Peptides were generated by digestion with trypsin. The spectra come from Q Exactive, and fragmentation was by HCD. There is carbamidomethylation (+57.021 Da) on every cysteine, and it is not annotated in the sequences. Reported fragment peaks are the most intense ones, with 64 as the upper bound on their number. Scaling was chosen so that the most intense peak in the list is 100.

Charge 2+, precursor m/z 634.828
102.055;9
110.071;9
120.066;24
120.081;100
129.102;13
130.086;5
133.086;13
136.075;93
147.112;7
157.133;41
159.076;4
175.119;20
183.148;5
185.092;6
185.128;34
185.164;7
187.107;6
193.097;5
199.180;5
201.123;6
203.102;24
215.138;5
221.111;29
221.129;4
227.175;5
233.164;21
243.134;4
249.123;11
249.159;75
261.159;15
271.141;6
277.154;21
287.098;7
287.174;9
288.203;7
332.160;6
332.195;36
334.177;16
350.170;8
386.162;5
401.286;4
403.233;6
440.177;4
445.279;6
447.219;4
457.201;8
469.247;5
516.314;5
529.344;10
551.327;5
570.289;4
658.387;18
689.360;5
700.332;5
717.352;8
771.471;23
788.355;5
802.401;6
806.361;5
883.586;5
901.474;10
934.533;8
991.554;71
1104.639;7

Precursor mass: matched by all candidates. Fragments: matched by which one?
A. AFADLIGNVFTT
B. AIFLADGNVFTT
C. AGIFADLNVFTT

Option B. Matched b and y ions per candidate: 4 for A, 8 for B and 4 for C.

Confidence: firm, 99%
What each peak is: 102.055: y1-H2O, 120.066: y1, 120.081: imm(F), 157.133: a2, 185.128: b2, 203.102: y2-H2O, 221.111: y2, 271.141: internal-GNV, 287.098: internal-DGN, 332.195: b3, 350.170: y3-H2O, 386.162: internal-DGNV, 445.279: b4, 447.219: internal-FLAD, 516.314: b5, 802.401: b8, 806.361: y8-H2O, 901.474: b9